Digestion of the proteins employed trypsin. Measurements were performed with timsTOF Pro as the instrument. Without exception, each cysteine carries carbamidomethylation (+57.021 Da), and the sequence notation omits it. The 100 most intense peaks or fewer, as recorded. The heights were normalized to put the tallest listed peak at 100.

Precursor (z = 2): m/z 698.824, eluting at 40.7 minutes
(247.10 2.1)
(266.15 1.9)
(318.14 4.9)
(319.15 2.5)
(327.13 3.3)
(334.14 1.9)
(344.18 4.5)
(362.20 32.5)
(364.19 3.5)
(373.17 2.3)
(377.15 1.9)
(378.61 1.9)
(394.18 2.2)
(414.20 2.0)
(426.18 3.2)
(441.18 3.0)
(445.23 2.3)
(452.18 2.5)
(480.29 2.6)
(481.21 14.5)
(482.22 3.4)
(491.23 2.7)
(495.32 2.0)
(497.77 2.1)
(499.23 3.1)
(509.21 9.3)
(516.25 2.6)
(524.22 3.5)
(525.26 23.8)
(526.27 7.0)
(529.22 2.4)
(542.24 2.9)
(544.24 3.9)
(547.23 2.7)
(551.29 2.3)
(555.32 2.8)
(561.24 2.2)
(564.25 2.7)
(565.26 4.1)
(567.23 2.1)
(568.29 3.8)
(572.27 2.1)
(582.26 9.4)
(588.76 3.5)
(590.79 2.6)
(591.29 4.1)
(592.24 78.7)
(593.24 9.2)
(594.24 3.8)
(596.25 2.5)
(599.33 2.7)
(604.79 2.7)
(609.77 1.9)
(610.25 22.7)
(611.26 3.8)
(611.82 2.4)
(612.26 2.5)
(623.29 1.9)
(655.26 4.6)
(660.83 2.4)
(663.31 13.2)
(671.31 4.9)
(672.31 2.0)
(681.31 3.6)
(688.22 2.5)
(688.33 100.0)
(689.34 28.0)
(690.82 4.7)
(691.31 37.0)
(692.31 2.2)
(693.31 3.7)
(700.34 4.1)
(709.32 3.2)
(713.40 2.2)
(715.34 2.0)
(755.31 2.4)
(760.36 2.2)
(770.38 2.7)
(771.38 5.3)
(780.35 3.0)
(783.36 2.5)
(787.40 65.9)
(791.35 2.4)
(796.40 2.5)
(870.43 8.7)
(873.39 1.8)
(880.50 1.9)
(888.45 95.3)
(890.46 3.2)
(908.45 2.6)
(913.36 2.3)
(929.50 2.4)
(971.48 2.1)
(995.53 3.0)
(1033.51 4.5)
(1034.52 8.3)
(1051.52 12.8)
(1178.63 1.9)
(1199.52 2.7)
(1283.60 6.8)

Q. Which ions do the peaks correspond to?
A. 362.20 y3, 525.26 y4, 688.33 y5, 787.40 y6, 888.45 y7, 1051.52 y8, 509.21 b4, 610.25 b5, 709.32 b6, 671.31 y5-NH3, 770.38 y6-NH3, 870.43 y7-H2O, 1033.51 y8-H2O, 590.79 y9-H2O 2+, 592.24 b5-H2O, 691.31 b6-H2O, 318.14 a3, 481.21 a4, 582.26 a5, 327.13 YY internal, 441.18 YYN internal, 482.22 a4 M+1, 526.27 y4 M+1, 593.24 b5-H2O M+1, 611.26 b5 M+1, 612.26 b5 M+2, 672.31 y5-NH3 M+1, 689.34 y5 M+1, 692.31 b6-H2O M+1

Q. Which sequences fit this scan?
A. [-17.0265]-QSFYTVYYNTK
Estimated confidence: 99%
Alternative assignments: n/a